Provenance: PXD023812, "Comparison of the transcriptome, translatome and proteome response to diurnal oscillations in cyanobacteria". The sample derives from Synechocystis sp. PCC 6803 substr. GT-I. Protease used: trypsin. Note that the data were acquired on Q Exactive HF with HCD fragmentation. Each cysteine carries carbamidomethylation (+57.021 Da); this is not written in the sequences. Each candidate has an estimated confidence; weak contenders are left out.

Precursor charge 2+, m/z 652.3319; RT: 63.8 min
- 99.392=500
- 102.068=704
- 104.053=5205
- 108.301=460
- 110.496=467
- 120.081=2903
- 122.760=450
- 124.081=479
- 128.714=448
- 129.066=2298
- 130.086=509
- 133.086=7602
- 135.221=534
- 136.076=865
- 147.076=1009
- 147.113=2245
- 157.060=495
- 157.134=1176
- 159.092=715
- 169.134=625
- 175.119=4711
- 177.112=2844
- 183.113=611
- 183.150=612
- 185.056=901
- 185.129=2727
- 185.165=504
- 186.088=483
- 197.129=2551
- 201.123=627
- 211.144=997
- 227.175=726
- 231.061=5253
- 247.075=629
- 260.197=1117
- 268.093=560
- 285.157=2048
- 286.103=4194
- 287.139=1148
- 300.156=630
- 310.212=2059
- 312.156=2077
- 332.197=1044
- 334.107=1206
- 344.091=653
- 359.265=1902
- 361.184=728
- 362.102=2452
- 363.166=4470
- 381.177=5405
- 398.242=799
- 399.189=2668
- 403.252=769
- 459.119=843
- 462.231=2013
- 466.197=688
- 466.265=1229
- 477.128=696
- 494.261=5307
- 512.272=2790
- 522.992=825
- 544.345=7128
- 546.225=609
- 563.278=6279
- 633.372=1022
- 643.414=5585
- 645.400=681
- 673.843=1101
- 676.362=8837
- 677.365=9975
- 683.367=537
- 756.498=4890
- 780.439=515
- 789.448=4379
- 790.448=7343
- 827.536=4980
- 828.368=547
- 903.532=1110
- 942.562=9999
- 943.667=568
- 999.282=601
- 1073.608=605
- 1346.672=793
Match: DN[Deamidated]MDALVGQVLK
Est. probability: 0.98
Theoretical neutral mass: 1302.6490 Da | Mass error: +0.2 ppm | Bonds covered: 9 of 11 | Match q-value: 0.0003 | From protein: Small ribosomal subunit protein bS1B (rps1b, P74142) | Species: Synechocystis sp. | Neutral mass: 1302.649 Da | Order not shown by the fragments: D1-N2, G8-Q9
Ion assignments: 104.053 = M immonium, 130.086 = y1-NH3, 147.113 = y1, 231.061 = b2, 260.197 = y2, 285.157 = internal-VGQ, 300.156 = internal-DAL, 334.107 = a3, 344.091 = b3-H2O, 359.265 = y3, 362.102 = b3, 398.242 = internal-LVGQ, 459.119 = b4-H2O, 477.128 = b4, 544.345 = y5, 643.414 = y6, 756.498 = y7, 827.536 = y8, 942.562 = y9, 1073.608 = y10